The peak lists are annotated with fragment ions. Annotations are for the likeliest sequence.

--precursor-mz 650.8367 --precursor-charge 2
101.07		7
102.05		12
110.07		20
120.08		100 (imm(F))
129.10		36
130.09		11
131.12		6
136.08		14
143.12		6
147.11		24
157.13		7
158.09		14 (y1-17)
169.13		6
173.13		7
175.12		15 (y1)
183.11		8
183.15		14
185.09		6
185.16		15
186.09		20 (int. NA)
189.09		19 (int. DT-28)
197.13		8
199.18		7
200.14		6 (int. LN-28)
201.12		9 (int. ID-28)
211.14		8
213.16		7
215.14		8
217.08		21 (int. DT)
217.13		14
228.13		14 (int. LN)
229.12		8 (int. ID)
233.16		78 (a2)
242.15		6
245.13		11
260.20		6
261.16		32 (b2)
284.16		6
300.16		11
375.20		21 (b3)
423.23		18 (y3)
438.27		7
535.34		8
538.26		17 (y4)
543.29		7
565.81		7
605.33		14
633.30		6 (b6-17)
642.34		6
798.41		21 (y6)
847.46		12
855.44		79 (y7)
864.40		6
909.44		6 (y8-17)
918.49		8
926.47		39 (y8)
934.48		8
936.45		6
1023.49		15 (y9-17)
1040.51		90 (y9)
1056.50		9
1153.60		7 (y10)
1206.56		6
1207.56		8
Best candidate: FLNAGFIDTFR
Confidence: confident, 99%
Modifications: none
Precursor mass error: -1.8 ppm
Share of listed intensity explained: 62%
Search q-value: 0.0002
Precursor neutral mass: 1299.659 Da
Order not shown by the fragments: F6-I7, T9-F10

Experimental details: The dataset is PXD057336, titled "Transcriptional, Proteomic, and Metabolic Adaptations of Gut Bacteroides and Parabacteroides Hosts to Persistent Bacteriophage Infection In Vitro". For digestion, trypsin was used. Measured on Orbitrap Exploris 480 (HCD).